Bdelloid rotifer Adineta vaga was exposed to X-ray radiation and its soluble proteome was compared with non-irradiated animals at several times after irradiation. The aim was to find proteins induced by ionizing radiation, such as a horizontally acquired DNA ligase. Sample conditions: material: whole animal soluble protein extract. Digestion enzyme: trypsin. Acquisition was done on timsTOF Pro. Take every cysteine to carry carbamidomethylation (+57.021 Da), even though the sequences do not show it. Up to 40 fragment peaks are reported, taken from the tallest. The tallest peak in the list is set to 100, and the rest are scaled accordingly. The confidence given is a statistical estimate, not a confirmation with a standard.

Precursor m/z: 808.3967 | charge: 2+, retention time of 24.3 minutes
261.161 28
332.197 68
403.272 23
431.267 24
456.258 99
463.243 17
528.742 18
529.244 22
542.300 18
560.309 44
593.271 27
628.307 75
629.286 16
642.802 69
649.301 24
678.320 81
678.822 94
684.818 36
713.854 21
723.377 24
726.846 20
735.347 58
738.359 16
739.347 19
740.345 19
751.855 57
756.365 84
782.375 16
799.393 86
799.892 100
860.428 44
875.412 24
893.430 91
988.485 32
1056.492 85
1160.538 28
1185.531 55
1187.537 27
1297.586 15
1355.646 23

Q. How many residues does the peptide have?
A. Residue count: 14.

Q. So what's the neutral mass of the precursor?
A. The calculation (m/z − 1.00728) × 2 returns 1614.779 Da.

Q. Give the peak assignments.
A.
y(4) 456.258
y(6) 628.307
y(7) 756.365
y(8) 893.430
y(9) 1056.492
y(9)^2 528.742
y(10) 1185.531
y(10)^2 593.271
y(11)^2 642.802
y(12) 1355.646
y(12)^2 678.320
y(13)^2 751.855
b(2) 261.161
b(3) 332.197
b(4) 431.267
b(5) 560.309
b(6) 723.377
b(7) 860.428
b(8) 988.485
b(10) 1160.538
b(11) 1297.586
b(11)^2 649.301
b(12)^2 684.818
b(13)^2 735.347
y(7)-H2O 738.359
y(7)-NH3 739.347
y(8)-H2O 875.412
b(5)-H2O 542.300
a(4) 403.272
precursor-H2O^2 799.393
precursor-NH3^2 799.892
internal VEYH 529.244
y(12)^2+i 678.822

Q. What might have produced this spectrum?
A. LFAVEYHQGDHATK
Match confidence: 99%

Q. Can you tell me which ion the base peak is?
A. Peak at m/z 799.892, assigned precursor-NH3^2: the whole peptide after loss of ammonia.

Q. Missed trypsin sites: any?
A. It has none.

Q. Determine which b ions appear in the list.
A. b2, b3, b4, b5, b6, b7, b8, b10, b11, b12 and b13.